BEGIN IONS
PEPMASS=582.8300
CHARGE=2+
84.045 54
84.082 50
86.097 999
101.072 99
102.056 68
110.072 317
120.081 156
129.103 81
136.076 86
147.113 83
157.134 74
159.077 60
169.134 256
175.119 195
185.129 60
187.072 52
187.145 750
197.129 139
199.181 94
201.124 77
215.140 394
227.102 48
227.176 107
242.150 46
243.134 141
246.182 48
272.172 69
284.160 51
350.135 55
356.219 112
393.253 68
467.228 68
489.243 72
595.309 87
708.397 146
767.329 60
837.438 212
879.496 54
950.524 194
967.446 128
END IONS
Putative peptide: TLIELSDFVK, 99%
Modified residues: none; Cleavages seen: 7 of 9; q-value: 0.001; Protein: Large ribosomal subunit protein bL12 (rplL, A0ABY3Z4W8); Position in protein: 17-26; Organism: Streptomyces rimosus; Neutral mass: 1163.645 Da; Cleavage: one end was not made by the enzyme; Order not fixed by the main ion series: T1-L2, S6-D7
Labelled peaks: 86.097 immonium L/I; 187.145 a2; 215.140 b2; 837.438 y7; 950.524 y8; 120.081 immonium F; 708.397 y6; 243.134 internal-IE; 197.129 b2-H2O; 356.219 internal-LIE; 227.176 internal-LI; 199.181 internal-LI-CO; 595.309 y5; 147.113 y1; 129.103 y1-H2O; 201.124 internal-LS; 393.253 y3; 102.056 immonium E; 350.135 internal-SDF; 84.045 immonium E-H2O; 84.082 immonium K-NH3; 246.182 y2

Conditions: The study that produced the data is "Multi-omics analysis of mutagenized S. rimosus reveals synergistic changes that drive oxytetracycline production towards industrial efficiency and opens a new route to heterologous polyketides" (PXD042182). Organism of origin: Streptomyces rimosus subsp. rimosus. Experimental condition: material: cells. Digestion enzyme: trypsin. The measurements were made on Q Exactive HF. Multiply charged fragments may be listed at their singly charged m/z, since the data were charge-deconvoluted.